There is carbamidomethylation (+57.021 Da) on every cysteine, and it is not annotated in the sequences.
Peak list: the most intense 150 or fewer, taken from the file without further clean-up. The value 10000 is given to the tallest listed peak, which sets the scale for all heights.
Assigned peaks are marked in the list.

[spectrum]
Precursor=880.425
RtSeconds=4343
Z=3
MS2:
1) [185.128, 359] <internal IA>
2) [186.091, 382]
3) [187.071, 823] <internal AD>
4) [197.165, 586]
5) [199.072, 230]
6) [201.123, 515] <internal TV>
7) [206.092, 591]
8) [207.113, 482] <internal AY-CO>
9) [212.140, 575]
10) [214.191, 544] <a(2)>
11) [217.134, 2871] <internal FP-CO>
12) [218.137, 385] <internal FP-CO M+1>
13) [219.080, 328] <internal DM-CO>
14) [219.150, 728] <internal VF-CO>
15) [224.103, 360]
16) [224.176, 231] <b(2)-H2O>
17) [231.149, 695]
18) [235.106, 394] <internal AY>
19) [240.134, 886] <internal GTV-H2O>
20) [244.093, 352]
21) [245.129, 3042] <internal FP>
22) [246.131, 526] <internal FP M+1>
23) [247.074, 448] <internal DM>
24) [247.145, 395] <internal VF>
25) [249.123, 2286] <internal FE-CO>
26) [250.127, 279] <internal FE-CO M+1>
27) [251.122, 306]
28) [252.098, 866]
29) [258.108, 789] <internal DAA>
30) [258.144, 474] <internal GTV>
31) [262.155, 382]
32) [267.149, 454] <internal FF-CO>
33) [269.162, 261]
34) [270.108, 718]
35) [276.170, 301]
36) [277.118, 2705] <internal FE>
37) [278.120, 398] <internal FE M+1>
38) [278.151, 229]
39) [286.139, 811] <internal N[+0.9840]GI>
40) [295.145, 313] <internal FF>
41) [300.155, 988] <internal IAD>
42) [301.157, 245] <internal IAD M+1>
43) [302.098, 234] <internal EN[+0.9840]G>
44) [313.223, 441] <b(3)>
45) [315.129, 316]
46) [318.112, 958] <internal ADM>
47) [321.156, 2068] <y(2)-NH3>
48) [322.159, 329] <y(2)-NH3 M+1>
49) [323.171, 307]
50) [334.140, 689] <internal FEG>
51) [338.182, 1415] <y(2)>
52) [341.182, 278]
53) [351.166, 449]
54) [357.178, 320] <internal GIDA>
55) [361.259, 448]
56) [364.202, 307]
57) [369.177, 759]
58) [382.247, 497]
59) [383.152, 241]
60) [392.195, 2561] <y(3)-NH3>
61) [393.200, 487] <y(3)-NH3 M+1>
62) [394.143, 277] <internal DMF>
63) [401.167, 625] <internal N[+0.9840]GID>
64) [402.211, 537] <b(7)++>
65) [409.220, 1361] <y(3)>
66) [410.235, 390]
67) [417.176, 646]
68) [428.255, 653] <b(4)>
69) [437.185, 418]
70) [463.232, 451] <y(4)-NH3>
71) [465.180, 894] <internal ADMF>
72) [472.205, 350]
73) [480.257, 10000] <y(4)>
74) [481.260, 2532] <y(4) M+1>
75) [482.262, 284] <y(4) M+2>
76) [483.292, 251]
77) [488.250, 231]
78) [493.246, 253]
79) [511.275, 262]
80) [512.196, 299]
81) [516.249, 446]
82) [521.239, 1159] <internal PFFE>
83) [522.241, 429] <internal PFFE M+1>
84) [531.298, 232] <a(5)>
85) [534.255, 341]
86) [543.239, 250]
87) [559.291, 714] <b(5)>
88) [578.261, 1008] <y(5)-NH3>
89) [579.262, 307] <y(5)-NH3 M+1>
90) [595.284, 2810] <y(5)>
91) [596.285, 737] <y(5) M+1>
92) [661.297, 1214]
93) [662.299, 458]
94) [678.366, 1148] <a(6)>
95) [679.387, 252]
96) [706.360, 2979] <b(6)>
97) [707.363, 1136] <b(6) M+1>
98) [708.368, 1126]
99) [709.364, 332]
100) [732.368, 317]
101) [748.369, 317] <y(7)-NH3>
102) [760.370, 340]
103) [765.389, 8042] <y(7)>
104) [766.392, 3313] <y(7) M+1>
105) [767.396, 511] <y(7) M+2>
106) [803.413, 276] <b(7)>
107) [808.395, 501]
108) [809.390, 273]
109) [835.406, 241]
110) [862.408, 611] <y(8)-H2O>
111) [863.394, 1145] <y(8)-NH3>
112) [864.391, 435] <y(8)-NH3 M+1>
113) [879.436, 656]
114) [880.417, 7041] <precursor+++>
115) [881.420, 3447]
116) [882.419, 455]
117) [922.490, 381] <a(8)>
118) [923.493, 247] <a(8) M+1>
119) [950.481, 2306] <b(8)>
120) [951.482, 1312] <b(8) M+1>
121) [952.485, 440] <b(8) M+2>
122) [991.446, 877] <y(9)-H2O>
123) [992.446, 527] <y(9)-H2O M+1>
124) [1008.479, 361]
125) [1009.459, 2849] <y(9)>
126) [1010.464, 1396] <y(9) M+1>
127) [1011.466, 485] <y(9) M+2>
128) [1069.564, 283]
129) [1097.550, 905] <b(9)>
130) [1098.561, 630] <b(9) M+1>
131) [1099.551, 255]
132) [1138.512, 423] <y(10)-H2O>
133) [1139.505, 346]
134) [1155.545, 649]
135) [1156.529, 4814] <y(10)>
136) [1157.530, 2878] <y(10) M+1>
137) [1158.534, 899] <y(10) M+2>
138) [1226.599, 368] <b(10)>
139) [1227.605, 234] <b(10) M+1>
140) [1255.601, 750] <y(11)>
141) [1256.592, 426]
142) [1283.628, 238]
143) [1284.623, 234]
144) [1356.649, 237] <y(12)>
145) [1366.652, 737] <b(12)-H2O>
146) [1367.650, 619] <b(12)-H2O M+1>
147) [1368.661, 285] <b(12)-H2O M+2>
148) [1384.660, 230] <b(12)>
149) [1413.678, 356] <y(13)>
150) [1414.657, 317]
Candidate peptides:
#1 KIADMFPFFEGTVFEN[+0.9840]GIDAAYR | confident
Molecular formula: C123H175N27O36S | Matched intensity: 80% | Bonds covered: 17 of 22 | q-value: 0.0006 | Precursor neutral mass: 2638.253 Da

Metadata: Digested with trypsin. Fragmentation mode: HCD.